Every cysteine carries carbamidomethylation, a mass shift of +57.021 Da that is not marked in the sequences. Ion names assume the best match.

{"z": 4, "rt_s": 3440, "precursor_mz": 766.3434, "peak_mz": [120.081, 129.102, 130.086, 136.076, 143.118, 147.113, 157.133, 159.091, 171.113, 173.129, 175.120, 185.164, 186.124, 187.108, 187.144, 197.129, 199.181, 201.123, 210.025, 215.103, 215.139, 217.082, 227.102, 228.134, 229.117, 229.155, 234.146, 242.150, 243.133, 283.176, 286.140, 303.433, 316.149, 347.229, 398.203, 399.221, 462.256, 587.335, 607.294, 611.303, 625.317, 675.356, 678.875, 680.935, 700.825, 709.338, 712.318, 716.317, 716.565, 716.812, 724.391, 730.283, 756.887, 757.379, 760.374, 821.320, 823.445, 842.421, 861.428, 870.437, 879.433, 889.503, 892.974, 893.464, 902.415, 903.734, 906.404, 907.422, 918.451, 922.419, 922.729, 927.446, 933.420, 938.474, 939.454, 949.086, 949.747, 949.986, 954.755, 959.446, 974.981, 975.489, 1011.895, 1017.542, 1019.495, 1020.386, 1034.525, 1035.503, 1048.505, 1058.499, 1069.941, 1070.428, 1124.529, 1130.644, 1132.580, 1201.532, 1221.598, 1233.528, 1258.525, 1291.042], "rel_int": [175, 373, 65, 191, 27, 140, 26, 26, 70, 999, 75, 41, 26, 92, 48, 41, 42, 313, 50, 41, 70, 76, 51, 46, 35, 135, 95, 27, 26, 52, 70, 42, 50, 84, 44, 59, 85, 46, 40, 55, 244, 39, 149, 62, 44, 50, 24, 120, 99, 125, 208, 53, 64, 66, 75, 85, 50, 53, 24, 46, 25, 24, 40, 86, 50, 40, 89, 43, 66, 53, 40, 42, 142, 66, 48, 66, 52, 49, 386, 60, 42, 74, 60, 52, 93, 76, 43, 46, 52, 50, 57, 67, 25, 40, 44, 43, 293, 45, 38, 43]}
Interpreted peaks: 147.113 -> y1, 234.146 -> y2, 347.229 -> y3, 462.256 -> y4, 625.317 -> y5, 724.391 -> y6, 823.445 -> y7, 938.474 -> y8, 1124.529 -> y10, 1221.598 -> y11, 611.303 -> y11(2+), 675.356 -> y12(2+), 902.415 -> y15(2+), 959.446 -> y16(2+), 954.755 -> y25(3+), 716.317 -> y25(4+), 201.123 -> b2, 242.150 -> b5(2+), 129.102 -> y1-H2O, 130.086 -> y1-NH3, 1035.503 -> y9-H2O, 927.446 -> y16-CH4SO(2+), 173.129 -> a2, 186.124 -> internal GK, 187.108 -> internal DV-CO, 215.103 -> internal DV, 217.082 -> internal DT, 229.117 -> internal DL, 283.176 -> internal PGK, 316.149 -> internal DLS, 398.203 -> internal PGKD, 120.081 -> Imm-F, 136.076 -> Imm-Y, 716.565 -> y25(4+) isotope, 716.812 -> y25(4+) 2nd isotope
Best match: SLPGKDGCDTNNCM[Oxidation]FKPADDVVYDLSK - 0.99
Modified residues: oxidation on M14
Elemental formula: C128H200N34O47S3
Error: -0.7 ppm
Share of listed intensity explained: 57%
Bonds covered: 15 of 26
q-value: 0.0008
Observed mass: 3061.344 Da

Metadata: Proteolysis was carried out with trypsin. Fragmentation was done with HCD.